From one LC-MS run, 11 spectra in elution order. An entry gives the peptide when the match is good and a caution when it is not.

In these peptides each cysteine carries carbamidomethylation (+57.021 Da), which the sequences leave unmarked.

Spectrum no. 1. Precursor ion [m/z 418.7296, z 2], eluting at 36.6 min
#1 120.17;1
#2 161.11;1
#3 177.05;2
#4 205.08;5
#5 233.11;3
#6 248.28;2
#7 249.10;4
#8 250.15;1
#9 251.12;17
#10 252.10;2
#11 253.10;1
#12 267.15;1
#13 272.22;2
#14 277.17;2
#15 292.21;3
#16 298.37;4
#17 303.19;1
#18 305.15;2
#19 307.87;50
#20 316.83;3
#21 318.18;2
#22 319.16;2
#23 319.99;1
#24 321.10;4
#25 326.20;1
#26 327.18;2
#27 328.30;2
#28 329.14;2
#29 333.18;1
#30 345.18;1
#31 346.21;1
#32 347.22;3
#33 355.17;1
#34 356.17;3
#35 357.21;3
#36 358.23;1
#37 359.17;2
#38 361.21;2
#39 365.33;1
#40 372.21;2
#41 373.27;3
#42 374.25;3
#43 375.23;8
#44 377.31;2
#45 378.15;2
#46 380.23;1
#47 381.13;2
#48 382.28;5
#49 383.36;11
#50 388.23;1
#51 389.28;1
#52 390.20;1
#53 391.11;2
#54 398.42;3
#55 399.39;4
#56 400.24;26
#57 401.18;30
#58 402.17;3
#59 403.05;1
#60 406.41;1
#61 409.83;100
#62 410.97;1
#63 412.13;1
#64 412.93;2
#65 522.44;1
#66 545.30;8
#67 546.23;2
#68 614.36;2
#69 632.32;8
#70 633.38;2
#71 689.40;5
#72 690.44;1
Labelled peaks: 347.22 -> y3, 545.30 -> y5, 632.32 -> y6, 316.83 -> y6++, 689.40 -> y7, 205.08 -> b2, 292.21 -> b3, 614.36 -> y6-H2O, 307.87 -> y6-H2O++, 177.05 -> a2, 361.21 -> a4, 409.83 -> precursor-H2O++, 546.23 -> y5 M+1, 633.38 -> y6 M+1, 690.44 -> y7 M+1
Suggested sequence: FGSPTVTK, highly likely

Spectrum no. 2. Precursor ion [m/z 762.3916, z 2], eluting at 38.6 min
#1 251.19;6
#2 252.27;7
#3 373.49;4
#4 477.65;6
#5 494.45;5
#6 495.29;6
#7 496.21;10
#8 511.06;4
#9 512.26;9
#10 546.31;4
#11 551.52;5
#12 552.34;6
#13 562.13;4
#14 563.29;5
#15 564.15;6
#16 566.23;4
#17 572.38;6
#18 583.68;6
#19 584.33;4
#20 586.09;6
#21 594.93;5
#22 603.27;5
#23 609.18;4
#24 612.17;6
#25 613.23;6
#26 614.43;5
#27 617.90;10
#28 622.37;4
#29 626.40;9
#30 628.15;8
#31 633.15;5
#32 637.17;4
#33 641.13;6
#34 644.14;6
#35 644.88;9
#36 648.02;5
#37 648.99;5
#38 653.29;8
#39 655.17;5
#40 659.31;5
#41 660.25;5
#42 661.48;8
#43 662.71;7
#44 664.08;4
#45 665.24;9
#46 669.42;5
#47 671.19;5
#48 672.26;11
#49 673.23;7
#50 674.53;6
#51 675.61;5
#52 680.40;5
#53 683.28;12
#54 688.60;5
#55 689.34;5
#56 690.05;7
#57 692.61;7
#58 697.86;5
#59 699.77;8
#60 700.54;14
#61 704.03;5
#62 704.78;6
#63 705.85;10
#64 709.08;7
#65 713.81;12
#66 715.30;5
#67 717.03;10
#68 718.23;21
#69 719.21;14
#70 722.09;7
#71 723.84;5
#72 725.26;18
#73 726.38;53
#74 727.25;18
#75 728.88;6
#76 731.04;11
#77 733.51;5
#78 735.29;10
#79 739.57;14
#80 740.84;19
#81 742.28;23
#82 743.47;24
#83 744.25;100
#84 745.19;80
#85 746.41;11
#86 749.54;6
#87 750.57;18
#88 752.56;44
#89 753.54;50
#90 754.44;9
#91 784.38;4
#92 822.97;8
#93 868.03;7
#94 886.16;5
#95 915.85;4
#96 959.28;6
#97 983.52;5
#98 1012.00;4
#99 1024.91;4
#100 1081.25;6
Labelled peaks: nothing assigned
Suggested sequence: no peptide assigned

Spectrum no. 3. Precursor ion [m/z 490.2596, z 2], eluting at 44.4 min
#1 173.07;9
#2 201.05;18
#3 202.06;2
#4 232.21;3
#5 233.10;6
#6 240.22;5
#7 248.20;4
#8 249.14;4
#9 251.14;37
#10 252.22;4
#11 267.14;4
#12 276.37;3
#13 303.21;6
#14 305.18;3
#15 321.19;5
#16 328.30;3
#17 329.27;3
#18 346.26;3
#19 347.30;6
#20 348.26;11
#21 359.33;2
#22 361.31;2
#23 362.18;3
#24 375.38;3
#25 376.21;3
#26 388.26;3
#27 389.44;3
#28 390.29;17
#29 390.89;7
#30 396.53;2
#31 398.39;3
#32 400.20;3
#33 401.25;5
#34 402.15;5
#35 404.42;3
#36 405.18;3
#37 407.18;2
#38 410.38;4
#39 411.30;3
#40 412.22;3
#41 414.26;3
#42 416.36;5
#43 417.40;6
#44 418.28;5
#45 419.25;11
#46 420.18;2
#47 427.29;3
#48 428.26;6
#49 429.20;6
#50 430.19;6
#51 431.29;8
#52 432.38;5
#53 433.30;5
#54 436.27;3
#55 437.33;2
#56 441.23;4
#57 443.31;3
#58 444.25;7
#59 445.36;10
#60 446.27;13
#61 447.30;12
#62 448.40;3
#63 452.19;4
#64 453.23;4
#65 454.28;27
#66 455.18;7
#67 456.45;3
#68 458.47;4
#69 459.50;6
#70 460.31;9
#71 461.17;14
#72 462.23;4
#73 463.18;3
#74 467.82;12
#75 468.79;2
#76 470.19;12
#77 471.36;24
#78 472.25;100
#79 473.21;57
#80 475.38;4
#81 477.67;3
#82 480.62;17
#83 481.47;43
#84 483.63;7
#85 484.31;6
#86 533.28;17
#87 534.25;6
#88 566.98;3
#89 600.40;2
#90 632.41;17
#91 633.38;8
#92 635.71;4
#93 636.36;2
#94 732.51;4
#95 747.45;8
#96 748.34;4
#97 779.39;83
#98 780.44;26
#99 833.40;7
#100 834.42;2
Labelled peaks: nothing assigned
Suggested sequence: not identified

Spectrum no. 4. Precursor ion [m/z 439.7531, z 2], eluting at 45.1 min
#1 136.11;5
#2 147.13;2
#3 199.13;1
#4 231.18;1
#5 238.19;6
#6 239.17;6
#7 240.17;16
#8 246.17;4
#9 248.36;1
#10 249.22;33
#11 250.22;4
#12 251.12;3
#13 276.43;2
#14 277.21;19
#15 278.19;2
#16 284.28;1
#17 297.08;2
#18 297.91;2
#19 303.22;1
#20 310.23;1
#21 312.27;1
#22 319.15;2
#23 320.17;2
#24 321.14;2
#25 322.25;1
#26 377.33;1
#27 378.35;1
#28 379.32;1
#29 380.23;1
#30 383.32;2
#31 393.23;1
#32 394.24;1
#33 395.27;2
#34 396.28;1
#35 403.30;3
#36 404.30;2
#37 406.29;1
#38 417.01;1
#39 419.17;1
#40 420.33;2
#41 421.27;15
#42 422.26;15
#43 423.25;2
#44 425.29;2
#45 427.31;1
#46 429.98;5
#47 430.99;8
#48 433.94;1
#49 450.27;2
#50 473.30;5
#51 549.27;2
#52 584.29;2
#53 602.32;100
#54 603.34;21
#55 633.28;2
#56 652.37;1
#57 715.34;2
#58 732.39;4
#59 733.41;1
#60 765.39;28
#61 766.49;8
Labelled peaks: 246.17 -> y2, 473.30 -> y4, 602.32 -> y5, 765.39 -> y6, 277.21 -> b2, 732.39 -> b6, 715.34 -> b6-NH3, 249.22 -> a2, 136.11 -> imm(Y), 603.34 -> y5 M+1, 733.41 -> b6 M+1, 766.49 -> y6 M+1
Suggested sequence: IYENIVK, more likely than not

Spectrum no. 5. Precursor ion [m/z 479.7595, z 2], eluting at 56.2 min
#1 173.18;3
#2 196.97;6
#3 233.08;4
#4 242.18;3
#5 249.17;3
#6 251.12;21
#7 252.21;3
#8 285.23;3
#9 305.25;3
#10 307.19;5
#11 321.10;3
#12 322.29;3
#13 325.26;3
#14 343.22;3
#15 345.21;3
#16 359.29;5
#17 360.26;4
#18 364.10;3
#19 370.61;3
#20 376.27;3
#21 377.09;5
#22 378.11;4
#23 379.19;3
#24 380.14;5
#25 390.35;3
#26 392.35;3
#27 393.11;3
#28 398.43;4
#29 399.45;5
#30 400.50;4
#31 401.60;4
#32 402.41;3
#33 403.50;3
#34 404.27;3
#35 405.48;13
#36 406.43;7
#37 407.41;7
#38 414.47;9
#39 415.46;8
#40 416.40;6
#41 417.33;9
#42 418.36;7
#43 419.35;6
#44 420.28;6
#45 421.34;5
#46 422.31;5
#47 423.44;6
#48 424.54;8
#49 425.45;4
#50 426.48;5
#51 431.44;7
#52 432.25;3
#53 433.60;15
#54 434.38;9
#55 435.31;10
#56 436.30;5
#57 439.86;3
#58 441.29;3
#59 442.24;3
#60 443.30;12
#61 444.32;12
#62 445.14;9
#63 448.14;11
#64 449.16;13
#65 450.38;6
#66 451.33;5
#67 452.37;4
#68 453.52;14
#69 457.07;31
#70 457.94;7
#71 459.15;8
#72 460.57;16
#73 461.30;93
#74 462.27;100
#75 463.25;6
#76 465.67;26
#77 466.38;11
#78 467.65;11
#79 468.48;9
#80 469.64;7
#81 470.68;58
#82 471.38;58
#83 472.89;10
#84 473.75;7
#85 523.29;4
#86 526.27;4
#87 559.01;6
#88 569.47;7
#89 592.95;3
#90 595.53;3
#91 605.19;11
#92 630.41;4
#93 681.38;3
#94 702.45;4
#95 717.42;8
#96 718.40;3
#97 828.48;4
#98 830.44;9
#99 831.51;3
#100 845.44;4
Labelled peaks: nothing assigned
Suggested sequence: unknown

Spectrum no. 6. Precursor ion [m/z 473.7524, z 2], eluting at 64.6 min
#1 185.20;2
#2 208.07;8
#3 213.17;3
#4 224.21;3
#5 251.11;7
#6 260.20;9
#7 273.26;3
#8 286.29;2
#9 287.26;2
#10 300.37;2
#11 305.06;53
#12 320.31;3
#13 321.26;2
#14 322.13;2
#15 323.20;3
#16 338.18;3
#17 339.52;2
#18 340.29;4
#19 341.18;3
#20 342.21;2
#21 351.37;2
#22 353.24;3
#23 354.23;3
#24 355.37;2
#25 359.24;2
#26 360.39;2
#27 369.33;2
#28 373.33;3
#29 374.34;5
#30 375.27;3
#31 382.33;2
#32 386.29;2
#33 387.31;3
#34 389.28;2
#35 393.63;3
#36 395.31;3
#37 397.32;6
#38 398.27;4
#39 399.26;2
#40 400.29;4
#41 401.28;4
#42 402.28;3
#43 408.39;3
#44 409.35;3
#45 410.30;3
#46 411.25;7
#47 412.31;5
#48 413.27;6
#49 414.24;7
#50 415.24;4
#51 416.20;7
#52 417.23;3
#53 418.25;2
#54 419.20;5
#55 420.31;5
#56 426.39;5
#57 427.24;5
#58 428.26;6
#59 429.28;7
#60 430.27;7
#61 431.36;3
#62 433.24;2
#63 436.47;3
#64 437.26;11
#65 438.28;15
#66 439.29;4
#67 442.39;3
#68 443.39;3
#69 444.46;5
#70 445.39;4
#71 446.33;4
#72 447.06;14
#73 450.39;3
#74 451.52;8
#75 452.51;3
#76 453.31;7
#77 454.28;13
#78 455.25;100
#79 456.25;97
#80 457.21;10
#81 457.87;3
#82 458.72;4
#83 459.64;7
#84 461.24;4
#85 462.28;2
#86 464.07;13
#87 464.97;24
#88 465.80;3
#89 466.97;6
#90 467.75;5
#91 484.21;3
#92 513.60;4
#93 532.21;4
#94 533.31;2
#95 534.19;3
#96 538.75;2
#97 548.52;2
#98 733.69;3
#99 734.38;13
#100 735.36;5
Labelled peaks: 534.19 -> y5, 734.38 -> y7, 213.17 -> b2, 413.27 -> b4, 395.31 -> b4-H2O, 464.97 -> precursor-H2O++, 735.36 -> y7 M+1
Suggested sequence: IVSLFGHSS, less likely

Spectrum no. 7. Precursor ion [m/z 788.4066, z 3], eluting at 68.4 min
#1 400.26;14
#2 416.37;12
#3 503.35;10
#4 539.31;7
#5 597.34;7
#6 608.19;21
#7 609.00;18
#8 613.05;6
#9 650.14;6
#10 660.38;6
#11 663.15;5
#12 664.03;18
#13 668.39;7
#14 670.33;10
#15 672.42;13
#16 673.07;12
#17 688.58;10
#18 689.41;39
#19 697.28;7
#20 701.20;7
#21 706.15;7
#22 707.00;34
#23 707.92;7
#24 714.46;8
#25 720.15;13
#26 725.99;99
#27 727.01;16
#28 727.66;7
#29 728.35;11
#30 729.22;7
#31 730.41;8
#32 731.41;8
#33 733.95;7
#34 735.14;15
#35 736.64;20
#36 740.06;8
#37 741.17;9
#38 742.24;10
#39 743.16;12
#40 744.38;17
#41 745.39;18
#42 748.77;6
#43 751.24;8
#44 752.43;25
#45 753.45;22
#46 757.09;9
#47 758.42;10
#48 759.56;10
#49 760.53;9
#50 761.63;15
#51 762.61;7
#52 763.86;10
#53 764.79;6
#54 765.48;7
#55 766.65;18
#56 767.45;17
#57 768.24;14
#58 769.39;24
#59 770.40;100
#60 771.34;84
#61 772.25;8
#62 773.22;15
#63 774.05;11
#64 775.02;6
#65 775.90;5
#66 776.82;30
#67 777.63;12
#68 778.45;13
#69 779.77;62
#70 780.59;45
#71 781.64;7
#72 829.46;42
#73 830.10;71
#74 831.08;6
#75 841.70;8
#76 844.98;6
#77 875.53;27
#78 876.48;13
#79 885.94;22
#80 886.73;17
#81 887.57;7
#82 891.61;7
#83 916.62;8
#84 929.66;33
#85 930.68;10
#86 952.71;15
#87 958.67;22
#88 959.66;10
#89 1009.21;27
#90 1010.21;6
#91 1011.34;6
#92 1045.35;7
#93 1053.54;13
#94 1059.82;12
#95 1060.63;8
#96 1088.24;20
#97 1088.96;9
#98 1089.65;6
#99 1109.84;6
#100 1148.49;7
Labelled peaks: 672.42 -> y13++, 779.77 -> y15++, 829.46 -> y16++, 885.94 -> y17++, 929.66 -> y18++, 1059.82 -> y20++, 707.00 -> y20+++, 1088.24 -> y21++, 725.99 -> y21+++, 1148.49 -> b11, 745.39 -> y7-H2O
Suggested sequence: STGPYSLVSQQPLGGKAQFGGQR, almost certain

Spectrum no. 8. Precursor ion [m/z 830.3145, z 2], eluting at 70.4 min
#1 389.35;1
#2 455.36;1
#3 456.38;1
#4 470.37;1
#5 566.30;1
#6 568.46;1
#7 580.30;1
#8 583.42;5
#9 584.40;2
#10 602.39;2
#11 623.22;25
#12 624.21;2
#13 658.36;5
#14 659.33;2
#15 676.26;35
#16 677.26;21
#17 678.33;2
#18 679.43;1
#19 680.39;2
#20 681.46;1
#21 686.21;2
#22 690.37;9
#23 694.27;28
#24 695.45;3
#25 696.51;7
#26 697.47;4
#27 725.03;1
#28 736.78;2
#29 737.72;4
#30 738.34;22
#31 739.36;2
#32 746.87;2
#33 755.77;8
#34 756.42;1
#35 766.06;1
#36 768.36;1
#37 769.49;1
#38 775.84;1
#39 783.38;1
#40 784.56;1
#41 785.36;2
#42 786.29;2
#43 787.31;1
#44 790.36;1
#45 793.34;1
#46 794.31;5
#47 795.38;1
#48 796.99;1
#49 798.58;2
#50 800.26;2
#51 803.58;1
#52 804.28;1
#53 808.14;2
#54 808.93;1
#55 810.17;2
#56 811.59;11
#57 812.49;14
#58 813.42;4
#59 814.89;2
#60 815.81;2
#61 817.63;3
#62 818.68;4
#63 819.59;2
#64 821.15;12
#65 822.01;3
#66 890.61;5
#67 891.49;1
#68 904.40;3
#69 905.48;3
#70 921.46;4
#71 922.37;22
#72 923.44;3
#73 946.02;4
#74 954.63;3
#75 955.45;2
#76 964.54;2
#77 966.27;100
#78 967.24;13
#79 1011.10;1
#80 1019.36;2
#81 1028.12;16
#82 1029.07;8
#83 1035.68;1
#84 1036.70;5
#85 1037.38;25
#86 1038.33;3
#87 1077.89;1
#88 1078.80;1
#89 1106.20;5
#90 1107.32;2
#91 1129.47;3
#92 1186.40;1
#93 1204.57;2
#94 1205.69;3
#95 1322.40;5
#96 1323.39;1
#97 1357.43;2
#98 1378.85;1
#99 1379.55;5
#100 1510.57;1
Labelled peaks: 623.22 -> y6, 738.34 -> y7, 966.27 -> y9, 1129.47 -> y10, 694.27 -> b8, 922.37 -> b10, 1037.38 -> b11, 1322.40 -> b14, 1379.55 -> b15, 676.26 -> b8-H2O, 904.40 -> b10-H2O, 821.15 -> precursor-H2O++, 624.21 -> y6 M+1, 695.45 -> b8 M+1, 739.36 -> y7 M+1, 923.44 -> b10 M+1, 967.24 -> y9 M+1, 1038.33 -> b11 M+1, 1323.39 -> b14 M+1
Suggested sequence: NTSGGGGYPMDPGMGMM, almost certain

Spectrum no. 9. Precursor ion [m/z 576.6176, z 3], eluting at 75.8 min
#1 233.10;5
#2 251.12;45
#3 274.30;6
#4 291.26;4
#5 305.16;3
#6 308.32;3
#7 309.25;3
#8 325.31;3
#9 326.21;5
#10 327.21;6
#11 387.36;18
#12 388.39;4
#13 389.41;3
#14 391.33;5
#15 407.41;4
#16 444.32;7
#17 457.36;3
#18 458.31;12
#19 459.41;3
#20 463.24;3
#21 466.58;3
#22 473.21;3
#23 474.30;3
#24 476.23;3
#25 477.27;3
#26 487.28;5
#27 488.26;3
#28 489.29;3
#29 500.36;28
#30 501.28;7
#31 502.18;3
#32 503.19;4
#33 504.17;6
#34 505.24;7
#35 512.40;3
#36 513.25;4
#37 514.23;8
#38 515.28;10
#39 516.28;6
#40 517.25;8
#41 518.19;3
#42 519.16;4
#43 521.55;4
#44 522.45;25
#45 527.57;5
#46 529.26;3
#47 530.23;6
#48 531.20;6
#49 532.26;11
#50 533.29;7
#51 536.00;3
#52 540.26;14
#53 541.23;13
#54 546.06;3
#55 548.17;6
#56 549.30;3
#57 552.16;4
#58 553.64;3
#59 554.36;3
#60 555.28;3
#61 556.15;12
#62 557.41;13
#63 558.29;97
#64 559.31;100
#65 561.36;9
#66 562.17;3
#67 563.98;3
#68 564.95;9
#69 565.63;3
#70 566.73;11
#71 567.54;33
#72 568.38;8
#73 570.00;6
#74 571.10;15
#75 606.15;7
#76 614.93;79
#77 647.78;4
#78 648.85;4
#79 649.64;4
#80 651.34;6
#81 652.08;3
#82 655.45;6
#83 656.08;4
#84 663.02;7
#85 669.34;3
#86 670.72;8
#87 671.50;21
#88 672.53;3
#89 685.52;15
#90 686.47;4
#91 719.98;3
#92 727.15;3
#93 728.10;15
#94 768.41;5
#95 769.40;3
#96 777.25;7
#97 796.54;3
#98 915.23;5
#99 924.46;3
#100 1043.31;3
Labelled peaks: nothing assigned
Suggested sequence: unassigned

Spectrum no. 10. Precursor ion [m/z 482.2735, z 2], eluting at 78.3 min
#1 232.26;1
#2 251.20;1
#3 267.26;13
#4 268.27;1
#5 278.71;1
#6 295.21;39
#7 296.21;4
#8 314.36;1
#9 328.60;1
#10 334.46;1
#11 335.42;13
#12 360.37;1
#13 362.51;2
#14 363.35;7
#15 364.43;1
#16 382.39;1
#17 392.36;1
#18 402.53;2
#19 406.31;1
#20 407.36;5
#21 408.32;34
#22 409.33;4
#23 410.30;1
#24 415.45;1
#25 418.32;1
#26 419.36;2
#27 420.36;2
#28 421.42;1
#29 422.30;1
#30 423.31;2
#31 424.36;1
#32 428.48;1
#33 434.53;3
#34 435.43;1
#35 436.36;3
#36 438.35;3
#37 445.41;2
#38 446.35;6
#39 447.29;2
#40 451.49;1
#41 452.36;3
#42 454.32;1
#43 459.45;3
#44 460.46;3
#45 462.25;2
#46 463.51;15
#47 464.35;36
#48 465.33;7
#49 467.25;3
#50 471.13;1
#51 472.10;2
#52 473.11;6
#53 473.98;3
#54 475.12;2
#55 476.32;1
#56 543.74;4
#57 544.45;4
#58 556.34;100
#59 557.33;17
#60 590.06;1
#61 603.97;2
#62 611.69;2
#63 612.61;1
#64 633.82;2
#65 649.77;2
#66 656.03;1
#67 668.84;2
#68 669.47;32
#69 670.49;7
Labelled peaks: nothing assigned
Suggested sequence: unassigned

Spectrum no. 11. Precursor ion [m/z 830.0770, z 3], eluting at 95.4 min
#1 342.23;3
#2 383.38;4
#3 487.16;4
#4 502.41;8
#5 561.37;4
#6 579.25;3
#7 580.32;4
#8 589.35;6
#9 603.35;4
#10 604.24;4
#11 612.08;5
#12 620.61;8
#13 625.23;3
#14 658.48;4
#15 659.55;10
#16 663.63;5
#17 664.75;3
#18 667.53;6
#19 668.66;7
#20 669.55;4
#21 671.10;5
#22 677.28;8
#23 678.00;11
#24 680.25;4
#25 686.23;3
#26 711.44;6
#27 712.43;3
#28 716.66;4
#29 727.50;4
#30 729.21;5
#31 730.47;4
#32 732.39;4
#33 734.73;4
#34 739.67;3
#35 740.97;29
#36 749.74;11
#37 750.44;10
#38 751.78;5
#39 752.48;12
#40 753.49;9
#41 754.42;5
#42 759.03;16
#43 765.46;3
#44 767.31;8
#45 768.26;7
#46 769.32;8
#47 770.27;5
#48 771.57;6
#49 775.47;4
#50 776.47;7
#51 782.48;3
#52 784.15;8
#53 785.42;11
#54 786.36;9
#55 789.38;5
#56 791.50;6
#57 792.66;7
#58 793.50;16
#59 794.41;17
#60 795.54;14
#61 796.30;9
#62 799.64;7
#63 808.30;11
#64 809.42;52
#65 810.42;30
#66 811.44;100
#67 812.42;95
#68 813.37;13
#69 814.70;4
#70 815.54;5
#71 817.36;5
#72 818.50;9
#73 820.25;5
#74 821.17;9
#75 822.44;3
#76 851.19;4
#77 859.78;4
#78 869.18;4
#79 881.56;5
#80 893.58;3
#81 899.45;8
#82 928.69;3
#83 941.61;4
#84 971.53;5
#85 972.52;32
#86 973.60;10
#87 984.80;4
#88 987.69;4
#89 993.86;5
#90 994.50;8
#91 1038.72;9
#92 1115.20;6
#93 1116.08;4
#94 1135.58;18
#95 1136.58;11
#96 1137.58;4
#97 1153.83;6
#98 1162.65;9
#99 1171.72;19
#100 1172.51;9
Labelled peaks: 502.41 -> y4, 589.35 -> y5, 752.48 -> y6, 809.42 -> y7, 972.52 -> y8, 1135.58 -> y9, 711.44 -> b6, 899.45 -> b8, 677.28 -> b12++, 759.03 -> b13++, 1171.72 -> b20++, 1162.65 -> b20-H2O++, 712.43 -> b6 M+1, 810.42 -> y7 M+1, 973.60 -> y8 M+1, 1136.58 -> y9 M+1
Suggested sequence: ALHELFSTPEDIYYGYSELLK, highly likely

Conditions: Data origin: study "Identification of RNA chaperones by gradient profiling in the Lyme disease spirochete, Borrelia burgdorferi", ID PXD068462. The sample under study is from Borreliella burgdorferi. Proteolytic enzyme: trypsin. Setup: LTQ Orbitrap Velos, CID. Expect fragment mass errors of up to 0.5 m/z.